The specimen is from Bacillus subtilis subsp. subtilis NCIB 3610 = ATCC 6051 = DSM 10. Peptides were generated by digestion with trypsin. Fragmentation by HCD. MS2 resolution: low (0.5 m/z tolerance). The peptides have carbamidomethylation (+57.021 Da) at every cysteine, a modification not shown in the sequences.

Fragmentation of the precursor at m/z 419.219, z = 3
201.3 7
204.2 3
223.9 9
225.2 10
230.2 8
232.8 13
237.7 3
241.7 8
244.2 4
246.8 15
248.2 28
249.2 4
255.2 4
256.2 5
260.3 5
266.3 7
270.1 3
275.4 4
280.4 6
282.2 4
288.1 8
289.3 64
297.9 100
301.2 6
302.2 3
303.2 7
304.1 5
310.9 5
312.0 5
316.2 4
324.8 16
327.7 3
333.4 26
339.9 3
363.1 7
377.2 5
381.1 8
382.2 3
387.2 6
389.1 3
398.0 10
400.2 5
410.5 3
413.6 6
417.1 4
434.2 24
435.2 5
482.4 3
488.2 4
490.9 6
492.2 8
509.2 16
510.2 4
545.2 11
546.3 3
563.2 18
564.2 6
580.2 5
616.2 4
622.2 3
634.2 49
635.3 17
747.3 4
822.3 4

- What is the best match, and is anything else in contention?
  1) HKDQIAEWTK (99%)

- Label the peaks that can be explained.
  248.2 is y2; 434.2 is y3; 563.2 is y4; 634.2 is y5; 747.3 is y6; 381.1 is b3; 509.2 is b4; 822.3 is b7; 417.1 is y3-NH3; 545.2 is y4-H2O; 363.1 is b3-H2O; 492.2 is b4-NH3; 435.2 is y3+i; 510.2 is b4+i; 546.3 is y4-H2O+i; 564.2 is y4+i; 635.3 is y5+i

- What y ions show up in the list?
  y2, y3, y4, y5 and y6.